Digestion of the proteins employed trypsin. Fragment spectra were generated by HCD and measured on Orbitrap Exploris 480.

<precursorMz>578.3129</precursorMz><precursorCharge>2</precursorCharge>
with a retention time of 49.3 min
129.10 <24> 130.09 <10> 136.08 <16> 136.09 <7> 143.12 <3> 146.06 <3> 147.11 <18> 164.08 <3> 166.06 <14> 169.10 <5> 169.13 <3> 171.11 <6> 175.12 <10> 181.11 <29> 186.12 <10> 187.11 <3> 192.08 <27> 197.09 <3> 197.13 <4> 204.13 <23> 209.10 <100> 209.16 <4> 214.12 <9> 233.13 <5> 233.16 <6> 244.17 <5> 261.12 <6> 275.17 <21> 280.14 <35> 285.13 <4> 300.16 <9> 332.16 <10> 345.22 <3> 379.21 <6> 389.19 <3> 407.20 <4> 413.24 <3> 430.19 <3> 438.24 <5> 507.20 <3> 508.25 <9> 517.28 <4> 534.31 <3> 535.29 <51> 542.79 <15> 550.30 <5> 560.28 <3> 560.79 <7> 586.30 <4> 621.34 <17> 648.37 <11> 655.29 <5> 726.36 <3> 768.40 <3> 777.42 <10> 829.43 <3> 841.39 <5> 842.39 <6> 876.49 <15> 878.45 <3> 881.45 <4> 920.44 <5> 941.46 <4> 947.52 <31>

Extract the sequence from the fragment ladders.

At charge 2+, a precursor m/z of 578.3129 gives a neutral mass of 1154.611 Da.

y-ion series, C-terminus onward, starting at 19.018 (water plus a proton):
y1 147.11: +128.09 = K
y2 204.13: +57.02 = G
y3 275.17: +71.04 = A
y4 438.24: +163.07 = Y
y5 535.29: +97.05 = P
y6 648.37: +113.08 = L/I
y7 777.42: +129.05 = E
y8 876.49: +99.07 = V
y9 947.52: +71.03 = A
Going from the last y ion to the whole peptide (MH+): 208.10 = a gap that may be A + H (this step gives no order)

Take a proton (1.007) as the start and read the b series from the N-terminus:
b2 209.10: +208.09 = a gap that may be A + H (this step gives no order)
b3 280.14: +71.04 = A
b4 379.21: +99.07 = V
b5 508.25: +129.04 = E
b6 621.34: +113.09 = L/I
b8 881.45: +260.11 = a gap that may be L/I + M(+15.99), or P + Y (this step gives no order)
Subtract the last b ion from the whole peptide (MH+, less water): 256.16 = a gap that may be K + Q (this step gives no order)

From these steps alone: (208.09 Da)AVELPYAGK. Any L could be I.

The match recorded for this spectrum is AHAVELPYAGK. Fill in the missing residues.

Gap 208.09 -> AH (208.096)
The whole peptide comes to 1154.608 Da, against 1154.611 measured.

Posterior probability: 0.99
Interpreted peaks:
* 129.10 = y1-H2O
* 130.09 = y1-NH3
* 136.08 = immonium Y
* 143.12 = int AV-CO
* 147.11 = y1
* 171.11 = int AV
* 181.11 = a2
* 186.12 = y2-H2O
* 187.11 = y2-NH3
* 204.13 = y2
* 209.10 = b2
* 261.12 = int PY
* 275.17 = y3
* 280.14 = b3
* 300.16 = int AVE
* 332.16 = int PYA
* 379.21 = b4
* 389.19 = int PYAG
* 413.24 = int AVEL
* 438.24 = y4
* 508.25 = b5
* 535.29 = y5
* 542.79 = y10^2
* 621.34 = b6
* 648.37 = y6
* 777.42 = y7
* 876.49 = y8
* 881.45 = b8
* 947.52 = y9